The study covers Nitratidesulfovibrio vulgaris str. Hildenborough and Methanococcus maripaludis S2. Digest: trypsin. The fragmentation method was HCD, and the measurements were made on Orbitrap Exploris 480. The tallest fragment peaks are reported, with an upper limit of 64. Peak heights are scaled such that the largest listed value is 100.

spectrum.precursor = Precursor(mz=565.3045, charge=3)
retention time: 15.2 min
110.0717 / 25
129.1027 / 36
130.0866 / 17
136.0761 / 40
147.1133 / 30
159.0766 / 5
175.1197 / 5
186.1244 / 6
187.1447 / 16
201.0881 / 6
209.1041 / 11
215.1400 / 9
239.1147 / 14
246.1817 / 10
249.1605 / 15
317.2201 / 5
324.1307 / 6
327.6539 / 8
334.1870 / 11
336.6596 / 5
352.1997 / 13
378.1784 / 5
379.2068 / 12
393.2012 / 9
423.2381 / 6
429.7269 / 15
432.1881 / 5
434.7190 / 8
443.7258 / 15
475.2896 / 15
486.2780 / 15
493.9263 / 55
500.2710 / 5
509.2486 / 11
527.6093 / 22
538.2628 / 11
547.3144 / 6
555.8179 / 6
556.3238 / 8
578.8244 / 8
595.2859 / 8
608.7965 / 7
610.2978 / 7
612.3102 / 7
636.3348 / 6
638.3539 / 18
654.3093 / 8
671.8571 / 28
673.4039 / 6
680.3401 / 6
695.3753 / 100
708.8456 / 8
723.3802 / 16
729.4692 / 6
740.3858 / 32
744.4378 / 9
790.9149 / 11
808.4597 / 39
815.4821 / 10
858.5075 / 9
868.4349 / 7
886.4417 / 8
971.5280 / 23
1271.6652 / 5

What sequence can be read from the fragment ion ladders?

Given a precursor m/z of 565.3045 and a charge of 3+, the neutral mass equals 1692.892 Da.

y ions in order from the C-terminus, measured from water plus a proton (19.018):
y1 147.1133: +128.0955 = K
y2 246.1817: +99.0684 = V
y3 317.2201: +71.0384 = A
y5 475.2896: +158.0695 = maybe A + S, or G + T; order not shown
y6 638.3539: +163.0643 = Y
y7 695.3753: +57.0214 = G
y8 808.4597: +113.0844 = L/I
y9 971.5280: +163.0683 = Y
y(n) 1271.6652: +300.1372 = maybe H + Y, or N + W; order not shown
Delta (MH+ - last y): 422.23 = a gap, not read here

b ions, from the N-terminus, starting at a proton (1.007):
b2 215.1400: +214.1327 = maybe L/I + T; order not shown
b3 352.1997: +137.0597 = H
b4 423.2381: +71.0384 = A
b5 538.2628: +115.0247 = D
b6 595.2859: +57.0231 = G
b7 723.3802: +128.0943 = K
b8 886.4417: +163.0615 = Y

Putting the steps together: [214.1327]HADGKYLGY[158.0695]AVK. This is not a full sequence. Mass does not tell L from I, so L stands for either.

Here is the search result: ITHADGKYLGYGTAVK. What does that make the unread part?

IT accounts for the 214.1327 gap (calc. 214.132).
GT accounts for the 158.0695 gap (calc. 158.069).
The whole peptide comes to 1692.884 Da, against 1692.892 measured.

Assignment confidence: 99%
Ions assigned:
* 110.07 = imm H
* 129.10 = y1-H2O
* 130.09 = y1-NH3
* 136.08 = imm Y
* 147.11 = y1
* 159.08 = int. GT
* 186.12 = int. GK
* 187.14 = a2
* 209.10 = int. HA
* 215.14 = b2
* 239.11 = int. TH
* 246.18 = y2
* 317.22 = y3
* 324.13 = int. HAD
* 334.19 = b3-H2O
* 352.20 = b3
* 423.24 = b4
* 434.72 = b8-H2O++
* 443.73 = b8++
* 475.29 = y5
* 493.93 = y14+++
* 500.27 = b9++
* 527.61 = y15+++
* 538.26 = b5
* 578.82 = y11++
* 595.29 = b6
* 636.33 = y12++
* 638.35 = y6
* 671.86 = y13++
* 680.34 = b13-H2O++
* 695.38 = y7
* 723.38 = b7
* 740.39 = y14++
* 790.91 = y15++
* 808.46 = y8
* 868.43 = b8-H2O
* 886.44 = b8
* 971.53 = y9
* 1271.67 = y12